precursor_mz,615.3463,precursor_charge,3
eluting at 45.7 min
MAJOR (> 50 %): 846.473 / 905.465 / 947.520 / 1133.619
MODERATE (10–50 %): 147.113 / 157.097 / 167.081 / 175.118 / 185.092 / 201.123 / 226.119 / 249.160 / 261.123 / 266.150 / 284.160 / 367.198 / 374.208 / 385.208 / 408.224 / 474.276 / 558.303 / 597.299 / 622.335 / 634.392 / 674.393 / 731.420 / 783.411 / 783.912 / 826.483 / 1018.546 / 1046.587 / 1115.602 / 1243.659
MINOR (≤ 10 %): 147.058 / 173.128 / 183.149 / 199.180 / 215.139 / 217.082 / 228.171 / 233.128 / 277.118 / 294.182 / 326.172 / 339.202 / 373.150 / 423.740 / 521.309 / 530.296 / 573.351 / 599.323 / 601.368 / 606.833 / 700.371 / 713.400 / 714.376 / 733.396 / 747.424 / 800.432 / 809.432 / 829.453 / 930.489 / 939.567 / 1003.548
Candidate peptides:
1. VKPYLPQIC(pam)GTVLWR - 90%
Chemical formula: C87H138N22O20S
Monoisotopic mass: 1843.0178 Da
Precursor error: -0.4 ppm
Cleavages seen: 9 of 14
Protein: Splicing factor 3B subunit 1 (SF3B1, O75533)
Location: 925-939
Species: Homo sapiens
Order taken from the database: V1-K2, P3-L5, P6-Q7, L13-W14
Identified fragments:
  175.118 y1
  474.276 y3
  573.351 y4
  674.393 y5
  731.420 y6
  905.465 y7
  1018.546 y8
  1243.659 y10
  622.335 y10²⁺
  228.171 b2
  601.368 b5
  826.483 b7
  939.567 b8
  713.400 y6-H2O
  339.202 internal-LPQ
  374.208 internal-PYL

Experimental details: The specimen is from Homo sapiens. Conditions of this sample: strain: HEK-293T; material: cells; genotype: Flag-CDK4 overexpression; treatment: anti-Flag immunoprecipitation; time: 48 h after transfection; extract: Flag M2-agarose pull-down, SDS-PAGE. Proteins were subjected to digestion with trypsin. Measured on Orbitrap Fusion Lumos (HCD).